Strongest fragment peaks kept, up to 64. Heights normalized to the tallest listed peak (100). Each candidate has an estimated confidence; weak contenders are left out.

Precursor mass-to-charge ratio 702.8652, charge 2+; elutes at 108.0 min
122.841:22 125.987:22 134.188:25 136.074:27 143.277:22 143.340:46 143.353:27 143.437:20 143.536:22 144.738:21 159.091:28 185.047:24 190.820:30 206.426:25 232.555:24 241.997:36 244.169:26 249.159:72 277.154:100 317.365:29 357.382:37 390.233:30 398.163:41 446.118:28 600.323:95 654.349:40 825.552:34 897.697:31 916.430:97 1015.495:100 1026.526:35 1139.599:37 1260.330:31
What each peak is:
| m/z | ion |
|---|---|
| 600.32 | y5 |
| 916.43 | y9 |
| 1015.50 | y10 |
| 277.15 | b2 |
| 390.23 | b3 |
| 249.16 | a2 |
| 136.07 | imm Y |
Sequences that fit:
1. LYIVGGSDPYGQK[+8.0142], favoured
Neutral mass: 1403.716 Da

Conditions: The sample was taken from Homo sapiens. Experimental condition: strain: HEK293T; material: cells; extract: FLAG pull-down of PP7-tagged RNA. The digest was prepared with trypsin. The mass spectrometer used was Orbitrap Fusion, with HCD as the fragmentation method.